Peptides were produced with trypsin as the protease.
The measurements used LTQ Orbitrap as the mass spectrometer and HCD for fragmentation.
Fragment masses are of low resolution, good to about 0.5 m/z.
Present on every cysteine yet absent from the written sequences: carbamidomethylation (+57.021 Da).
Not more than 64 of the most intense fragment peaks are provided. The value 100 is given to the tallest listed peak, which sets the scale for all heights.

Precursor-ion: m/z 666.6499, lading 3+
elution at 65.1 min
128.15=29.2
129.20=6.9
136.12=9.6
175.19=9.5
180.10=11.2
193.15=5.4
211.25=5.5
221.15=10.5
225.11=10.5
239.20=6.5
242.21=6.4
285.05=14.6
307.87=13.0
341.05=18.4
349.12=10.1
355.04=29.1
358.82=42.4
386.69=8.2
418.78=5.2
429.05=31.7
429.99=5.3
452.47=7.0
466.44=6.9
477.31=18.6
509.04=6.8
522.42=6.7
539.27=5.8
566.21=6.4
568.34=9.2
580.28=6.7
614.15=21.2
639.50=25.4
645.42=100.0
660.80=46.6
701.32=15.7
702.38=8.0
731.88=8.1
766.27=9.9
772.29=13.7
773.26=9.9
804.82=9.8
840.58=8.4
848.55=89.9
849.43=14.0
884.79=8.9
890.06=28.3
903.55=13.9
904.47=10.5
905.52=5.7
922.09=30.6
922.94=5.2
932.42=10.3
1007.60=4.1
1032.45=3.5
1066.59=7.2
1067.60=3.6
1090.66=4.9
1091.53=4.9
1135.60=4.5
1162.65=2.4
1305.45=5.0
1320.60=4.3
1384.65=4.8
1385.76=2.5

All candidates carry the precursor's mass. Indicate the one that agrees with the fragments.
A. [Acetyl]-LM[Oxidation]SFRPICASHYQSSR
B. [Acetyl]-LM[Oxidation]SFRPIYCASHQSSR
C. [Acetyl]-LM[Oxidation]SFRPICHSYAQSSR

Final answer: B, [Acetyl]-LM[Oxidation]SFRPIYCASHQSSR. Matched b and y ion counts: 10 for A, 19 for B and 10 for C.

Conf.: 85%
Ion assignments: y1 175.19, y3 349.12, y4 477.31, y4++ 239.20, y5++ 307.87, y6 701.32, y7 772.29, y8 932.42, y11 1305.45, y13++ 804.82, y14++ 848.55, y14+++ 566.21, y15++ 922.09, b7++ 452.47, b8 1066.59, b11 1384.65, y9-H2O++ 539.27, b2-H2O 285.05, a1 128.15, y7++ or b6-H2O++ 386.69, y5 or b9++ 614.15, b7 or b15-H2O++ 903.55, p-H2O+++ 660.80, immonium Y 136.12, y6 iso1 702.38, b8 iso1 1067.60, b11 iso1 1385.76